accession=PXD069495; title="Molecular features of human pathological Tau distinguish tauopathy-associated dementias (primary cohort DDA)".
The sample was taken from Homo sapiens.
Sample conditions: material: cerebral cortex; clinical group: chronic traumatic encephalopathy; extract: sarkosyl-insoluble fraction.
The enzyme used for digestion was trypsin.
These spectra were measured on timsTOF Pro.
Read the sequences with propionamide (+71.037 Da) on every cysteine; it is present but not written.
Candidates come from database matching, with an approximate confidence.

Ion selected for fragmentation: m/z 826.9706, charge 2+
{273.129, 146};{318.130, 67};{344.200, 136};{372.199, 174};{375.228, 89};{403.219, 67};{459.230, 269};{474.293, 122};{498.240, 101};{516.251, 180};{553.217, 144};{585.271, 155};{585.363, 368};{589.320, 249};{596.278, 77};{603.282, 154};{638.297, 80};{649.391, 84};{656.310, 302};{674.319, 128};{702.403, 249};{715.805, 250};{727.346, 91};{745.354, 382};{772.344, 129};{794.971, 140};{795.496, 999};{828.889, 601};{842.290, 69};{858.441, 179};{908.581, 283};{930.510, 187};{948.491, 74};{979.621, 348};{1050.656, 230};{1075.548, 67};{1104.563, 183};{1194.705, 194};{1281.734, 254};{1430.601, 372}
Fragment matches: {"y5": 585.363, "y7": 795.496, "y8": 908.581, "y9": 979.621, "y10": 1050.656, "y12": 1194.705, "y13": 1281.734, "b2": 273.129, "b3": 372.199, "b4": 459.230, "b5": 516.251, "b6": 603.282, "b7": 674.319, "b8": 745.354, "b9": 858.441, "b5-H2O": 498.240, "b6-H2O": 585.271, "b7-H2O": 656.310, "b8-H2O": 727.346, "a3": 344.200, "PLPVLE internal": 649.391}
Assignment: (+27.99)-LMVSGSAALPLPVLEK
Confidence: good
Other candidates: -
Formula: C75H129N17O22S; Calculated monoisotopic mass: 1651.9219 Da; Matched intensity: 62%; Bond coverage: 9 of 15; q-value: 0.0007; Taxon: Homo sapiens; Precursor neutral mass: 1651.927 Da